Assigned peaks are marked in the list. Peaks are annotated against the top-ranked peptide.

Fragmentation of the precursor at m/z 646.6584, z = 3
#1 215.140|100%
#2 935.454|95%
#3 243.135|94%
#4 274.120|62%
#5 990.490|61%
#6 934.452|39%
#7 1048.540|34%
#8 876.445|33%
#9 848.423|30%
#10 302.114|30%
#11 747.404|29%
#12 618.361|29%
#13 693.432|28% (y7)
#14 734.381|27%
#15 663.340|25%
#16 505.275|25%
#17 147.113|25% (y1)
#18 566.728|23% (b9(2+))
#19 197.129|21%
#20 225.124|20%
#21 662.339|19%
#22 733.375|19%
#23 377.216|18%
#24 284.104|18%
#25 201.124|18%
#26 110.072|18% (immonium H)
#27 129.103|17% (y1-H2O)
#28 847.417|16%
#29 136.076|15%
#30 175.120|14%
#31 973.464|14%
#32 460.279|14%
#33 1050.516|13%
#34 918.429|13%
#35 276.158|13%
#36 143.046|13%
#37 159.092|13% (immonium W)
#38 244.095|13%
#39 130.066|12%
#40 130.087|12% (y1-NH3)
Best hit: HWNHPDSEELPGPPVVK - weak, 60% / WDTERVFEVNASNLEK via the M+1 peak - very weak, 20%

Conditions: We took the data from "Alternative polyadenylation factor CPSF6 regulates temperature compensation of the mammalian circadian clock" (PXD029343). Sample from Homo sapiens. Sample details: strain: U-2 OS; material: cells. Digestion protease: trypsin. Precursors were fragmented using HCD; instrument: Q Exactive HF.